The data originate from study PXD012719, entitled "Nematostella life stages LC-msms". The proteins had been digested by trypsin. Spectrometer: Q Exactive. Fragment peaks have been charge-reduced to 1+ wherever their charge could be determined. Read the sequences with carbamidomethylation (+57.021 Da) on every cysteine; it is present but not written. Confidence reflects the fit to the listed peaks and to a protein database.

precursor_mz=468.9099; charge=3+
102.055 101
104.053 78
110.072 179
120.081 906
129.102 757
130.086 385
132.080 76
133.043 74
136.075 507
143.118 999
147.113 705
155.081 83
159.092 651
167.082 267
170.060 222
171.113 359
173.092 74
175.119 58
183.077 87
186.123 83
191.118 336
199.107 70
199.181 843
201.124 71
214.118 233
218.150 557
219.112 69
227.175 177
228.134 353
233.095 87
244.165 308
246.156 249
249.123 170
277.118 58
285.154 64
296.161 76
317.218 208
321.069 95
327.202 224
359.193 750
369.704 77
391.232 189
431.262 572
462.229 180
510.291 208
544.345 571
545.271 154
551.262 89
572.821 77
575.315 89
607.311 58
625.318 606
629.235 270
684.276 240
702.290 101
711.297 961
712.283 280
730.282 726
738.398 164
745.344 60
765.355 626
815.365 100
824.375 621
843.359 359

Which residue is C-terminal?
Lysine (K)

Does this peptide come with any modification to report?
Nope.

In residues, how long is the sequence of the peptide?
It contains 12 residues.

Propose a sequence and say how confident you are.
EMDRDTLINVAK - 99%

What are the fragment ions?
147.113 → y1
218.150 → y2
317.218 → y3
431.262 → y4
544.345 → y5
572.821 → y10^2
129.102 → y1-H2O
130.086 → y1-NH3
201.124 → y2-NH3
629.235 → b5-H2O
730.282 → b6-H2O
843.359 → b7-H2O
102.055 → a1
233.095 → a2
285.154 → NVA internal
327.202 → INV internal
104.053 → Imm-M

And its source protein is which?
Uncharacterized protein (NEMVEDRAFT_v1g160314, A7RLY5), residues 142 to 153.

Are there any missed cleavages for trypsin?
Cleavage did not occur after R4; the total is 1.